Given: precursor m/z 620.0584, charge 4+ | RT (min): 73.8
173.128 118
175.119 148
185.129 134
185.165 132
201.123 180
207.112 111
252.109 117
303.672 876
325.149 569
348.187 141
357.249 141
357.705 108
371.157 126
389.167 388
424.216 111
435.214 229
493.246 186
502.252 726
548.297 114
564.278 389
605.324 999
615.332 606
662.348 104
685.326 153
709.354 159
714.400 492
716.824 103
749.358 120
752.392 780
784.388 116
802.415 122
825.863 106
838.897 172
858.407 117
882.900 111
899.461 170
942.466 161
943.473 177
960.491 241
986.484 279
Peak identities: 252.11 -> b2 | 357.71 -> b6++ | 371.16 -> b3-H2O | 389.17 -> b3 | 493.25 -> y4 | 502.25 -> b4 | 564.28 -> y5 | 615.33 -> b5 | 714.40 -> b6 | 716.82 -> y13-H2O++ | 825.86 -> y15++
Likeliest peptide: NHHLIVLAEGVMHGEEFAAQM[+15.9949]K
How sure: 0.90
Theoretical neutral mass: 2476.1991 Da | Precursor mass error: +2.2 ppm | Intensity explained: 32% | Backbone bonds with an ion: 8 of 21 | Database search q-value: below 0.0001 | Source protein: ATP-dependent 6-phosphofructokinase (pfkA, Q8DTX6) | Location: 215-236 | Taxon: Streptococcus mutans
Further peaks fit a co-eluting peptide: EGQKPYVASFFGLSGSGK (3+), giving 348.19 -> y4 | 605.32 -> y7 | 752.39 -> y8 | 899.46 -> y9 | 986.48 -> y10

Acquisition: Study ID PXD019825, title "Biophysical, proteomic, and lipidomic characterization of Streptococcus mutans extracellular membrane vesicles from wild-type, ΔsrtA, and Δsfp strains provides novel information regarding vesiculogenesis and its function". The sample derives from Streptococcus mutans serotype C. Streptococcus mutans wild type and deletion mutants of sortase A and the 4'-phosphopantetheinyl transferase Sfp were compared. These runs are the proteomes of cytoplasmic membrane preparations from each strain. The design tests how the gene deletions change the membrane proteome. Sample details: material: cytoplasmic membrane; medium: Terleckyj defined medium; genotype: wild type. Peptides were produced with trypsin as the protease. The instrument used was Q Exactive HF.